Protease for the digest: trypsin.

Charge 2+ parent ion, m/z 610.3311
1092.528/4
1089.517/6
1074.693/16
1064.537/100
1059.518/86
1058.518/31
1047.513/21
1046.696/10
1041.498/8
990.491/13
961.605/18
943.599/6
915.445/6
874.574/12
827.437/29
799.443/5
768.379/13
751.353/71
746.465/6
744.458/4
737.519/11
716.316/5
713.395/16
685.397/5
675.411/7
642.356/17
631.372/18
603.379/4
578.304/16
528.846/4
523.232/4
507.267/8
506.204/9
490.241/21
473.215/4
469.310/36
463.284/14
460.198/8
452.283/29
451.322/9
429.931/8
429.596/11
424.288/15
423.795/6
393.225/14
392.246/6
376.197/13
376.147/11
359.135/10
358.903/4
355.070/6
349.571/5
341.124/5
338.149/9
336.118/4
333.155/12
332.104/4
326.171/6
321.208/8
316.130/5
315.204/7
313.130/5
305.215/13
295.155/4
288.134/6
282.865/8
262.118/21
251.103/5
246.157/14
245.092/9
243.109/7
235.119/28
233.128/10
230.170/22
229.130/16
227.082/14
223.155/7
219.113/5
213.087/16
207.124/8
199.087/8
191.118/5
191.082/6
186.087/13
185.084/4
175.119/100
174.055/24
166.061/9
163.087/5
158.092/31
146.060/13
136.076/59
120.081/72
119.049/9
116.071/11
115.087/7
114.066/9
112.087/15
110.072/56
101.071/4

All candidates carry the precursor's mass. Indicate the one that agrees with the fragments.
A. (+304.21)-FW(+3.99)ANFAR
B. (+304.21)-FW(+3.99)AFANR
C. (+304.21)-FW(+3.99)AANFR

A
Matches among the b and y ions: 10 for A, 7 for B and 7 for C.

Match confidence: probable
Peak labels:
y1 +R 175.119
y2 +A 246.157
y3 +F 393.225
y4 +N 507.267
y5 +A 578.304
y6 +W(+3.99) 768.379
b1 +(+304.21)-F 452.283
b2 +W(+3.99) 642.356
b3 +A 713.395
b4 +N 827.437
y1-NH3 158.092
y2-NH3 229.130
y3-NH3 376.197
y4-NH3 490.241
y6-NH3 751.353
a1 424.288
a3 685.397
a4 799.443
ANF internal 333.155
W(+3.99)ANF internal 523.232
immonium R-NH3 112.087
immonium F 120.081
tag ion 305.215